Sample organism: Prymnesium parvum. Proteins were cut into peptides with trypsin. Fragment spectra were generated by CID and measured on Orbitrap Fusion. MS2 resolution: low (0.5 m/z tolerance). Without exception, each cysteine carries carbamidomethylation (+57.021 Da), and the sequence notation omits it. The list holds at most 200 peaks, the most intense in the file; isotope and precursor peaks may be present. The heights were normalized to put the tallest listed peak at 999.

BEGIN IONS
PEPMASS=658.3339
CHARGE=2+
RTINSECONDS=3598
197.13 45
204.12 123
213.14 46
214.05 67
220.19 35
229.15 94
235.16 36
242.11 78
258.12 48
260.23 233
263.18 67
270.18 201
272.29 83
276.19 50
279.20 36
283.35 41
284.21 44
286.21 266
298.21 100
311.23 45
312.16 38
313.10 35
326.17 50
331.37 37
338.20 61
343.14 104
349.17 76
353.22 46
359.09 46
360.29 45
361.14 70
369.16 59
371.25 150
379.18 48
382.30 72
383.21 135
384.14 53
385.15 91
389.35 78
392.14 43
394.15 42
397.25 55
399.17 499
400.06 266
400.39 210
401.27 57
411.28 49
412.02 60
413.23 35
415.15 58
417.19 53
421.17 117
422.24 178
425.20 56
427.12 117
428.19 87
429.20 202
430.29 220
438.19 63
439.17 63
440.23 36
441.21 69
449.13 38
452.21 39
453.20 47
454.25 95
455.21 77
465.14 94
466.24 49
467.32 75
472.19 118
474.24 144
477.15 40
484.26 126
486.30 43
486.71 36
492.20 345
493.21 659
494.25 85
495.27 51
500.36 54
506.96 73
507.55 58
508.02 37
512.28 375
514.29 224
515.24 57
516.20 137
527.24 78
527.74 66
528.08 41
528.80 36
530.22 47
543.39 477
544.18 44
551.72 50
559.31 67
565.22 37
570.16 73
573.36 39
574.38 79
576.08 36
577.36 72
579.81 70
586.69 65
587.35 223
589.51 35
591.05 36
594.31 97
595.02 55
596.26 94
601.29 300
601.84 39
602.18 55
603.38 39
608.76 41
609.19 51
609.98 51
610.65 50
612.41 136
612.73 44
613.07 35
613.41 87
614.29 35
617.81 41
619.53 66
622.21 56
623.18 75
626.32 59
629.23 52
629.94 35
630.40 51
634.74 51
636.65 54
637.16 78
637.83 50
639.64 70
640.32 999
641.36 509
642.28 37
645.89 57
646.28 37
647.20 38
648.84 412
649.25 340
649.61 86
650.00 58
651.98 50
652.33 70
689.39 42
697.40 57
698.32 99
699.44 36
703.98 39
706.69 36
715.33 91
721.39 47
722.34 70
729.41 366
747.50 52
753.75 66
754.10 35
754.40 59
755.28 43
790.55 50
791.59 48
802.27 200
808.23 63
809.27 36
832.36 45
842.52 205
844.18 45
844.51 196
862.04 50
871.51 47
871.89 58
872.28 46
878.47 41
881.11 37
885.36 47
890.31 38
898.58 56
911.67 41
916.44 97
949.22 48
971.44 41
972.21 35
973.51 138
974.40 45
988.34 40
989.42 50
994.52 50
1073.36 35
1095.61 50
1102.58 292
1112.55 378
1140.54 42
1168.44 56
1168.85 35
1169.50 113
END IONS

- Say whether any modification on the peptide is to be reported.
  No reportable modification.

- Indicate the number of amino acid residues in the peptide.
  Number of residues: 13.

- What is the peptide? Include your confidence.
  NVEMLAGSNPVGK (0.99)

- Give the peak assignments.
  197.13 b2-NH3, 204.12 y2, 214.05 b2, 286.21 y3-NH3, 326.17 b3-NH3, 343.14 b3, 383.21 y4-NH3, 474.24 b4, 514.29 y5, 515.24 y5 13C, 559.31 a5, 587.35 b5, 601.29 y6, 640.32 b6-H2O, 641.36 b6-H2O 13C, 648.84 precursor-H2O^2, 698.32 b7-NH3, 699.44 b7-NH3 13C, 715.33 b7, 729.41 y8, 802.27 b8, 842.52 y9, 916.44 b9, 973.51 y10, 974.40 y10 13C, 1102.58 y11, 1112.55 b11, 1169.50 b12

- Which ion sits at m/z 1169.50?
  For m/z 1169.50, the assignment is b12: the first 12 residues (NVEMLAGSNPVG), charge 1+.

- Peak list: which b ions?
  b2, b3, b4, b5, b7, b8, b9, b11 and b12.